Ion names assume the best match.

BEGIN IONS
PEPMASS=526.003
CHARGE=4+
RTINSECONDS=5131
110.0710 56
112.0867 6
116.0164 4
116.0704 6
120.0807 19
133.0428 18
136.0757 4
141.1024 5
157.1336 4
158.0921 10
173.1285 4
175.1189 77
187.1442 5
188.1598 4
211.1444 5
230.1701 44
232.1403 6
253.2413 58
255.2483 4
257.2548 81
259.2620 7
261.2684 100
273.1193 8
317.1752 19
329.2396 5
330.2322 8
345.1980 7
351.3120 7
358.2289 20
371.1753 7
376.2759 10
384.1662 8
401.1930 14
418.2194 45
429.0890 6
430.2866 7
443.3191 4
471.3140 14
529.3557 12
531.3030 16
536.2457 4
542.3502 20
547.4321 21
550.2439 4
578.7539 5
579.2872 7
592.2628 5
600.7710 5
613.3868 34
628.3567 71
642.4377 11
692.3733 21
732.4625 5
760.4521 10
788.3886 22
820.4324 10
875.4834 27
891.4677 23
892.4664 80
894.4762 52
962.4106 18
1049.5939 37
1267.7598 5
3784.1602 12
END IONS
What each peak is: y1+ at 175.1189; y2+ at 232.1403; y3+ at 418.2194; y4+ at 531.3030; y5+ at 628.3567; y6+ at 788.3886; b1+ at 345.1980; b6+ at 962.4106; b7++ at 550.2439; b8++ at 600.7710; y1-NH3+ at 158.0921; y3-NH3+ at 401.1930; internal LC[+57.0215]P at 371.1753; immonium H at 110.0710; immonium R-NH3 at 112.0867; immonium C(cam) at 133.0428; intact tag at 230.1701
Putative IDs:
  [+229.1629]-DGC[+57.0215]RDEHTLC[+57.0215]PIWGR (0.99)
Monoisotopic mass: 2099.9832 Da; Share of listed intensity explained: 34%; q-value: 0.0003; Protein's organism: Mytilus galloprovincialis

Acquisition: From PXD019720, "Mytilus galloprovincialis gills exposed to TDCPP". Sample source (organism): Mytilus galloprovincialis. The sample: run type: fraction series; material: gills; mixed conditions: control, solvent control (acetone) and TDCPP 10 µg/L at 7 and 28 days; extract: high pH reversed-phase peptide fraction; fraction: fraction 4. Proteolysis: trypsin. The instrument in this experiment was LTQ Orbitrap Elite.